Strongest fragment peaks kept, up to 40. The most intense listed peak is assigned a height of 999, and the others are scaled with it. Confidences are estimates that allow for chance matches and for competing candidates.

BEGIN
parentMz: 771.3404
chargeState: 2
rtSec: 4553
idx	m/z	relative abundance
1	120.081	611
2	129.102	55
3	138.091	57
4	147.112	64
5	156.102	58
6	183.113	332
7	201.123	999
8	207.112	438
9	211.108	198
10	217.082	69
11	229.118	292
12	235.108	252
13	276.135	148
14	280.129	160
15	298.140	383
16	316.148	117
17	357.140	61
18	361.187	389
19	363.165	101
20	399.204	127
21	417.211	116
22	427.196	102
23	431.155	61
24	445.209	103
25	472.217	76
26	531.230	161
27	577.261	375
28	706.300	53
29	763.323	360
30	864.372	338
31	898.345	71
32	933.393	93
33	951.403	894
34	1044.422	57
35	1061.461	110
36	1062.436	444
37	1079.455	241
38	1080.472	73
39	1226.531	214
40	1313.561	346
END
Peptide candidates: none found
Observed mass: 1540.666 Da

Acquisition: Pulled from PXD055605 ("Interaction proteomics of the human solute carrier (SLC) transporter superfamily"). Organism: Homo sapiens. The sample: strain: HEK 293 Jump In T-REx; material: cells; genotype: overexpression of strep-HA-tagged SLC15A3; treatment: doxycycline induction; dose: 1 µg/mL doxycycline; time: 24 h induction; medium: high-glucose DMEM with 10% FBS; extract: StrepTactin affinity purification. Proteins were digested with trypsin. For these measurements the instrument was Q Exactive and fragmentation was done by HCD.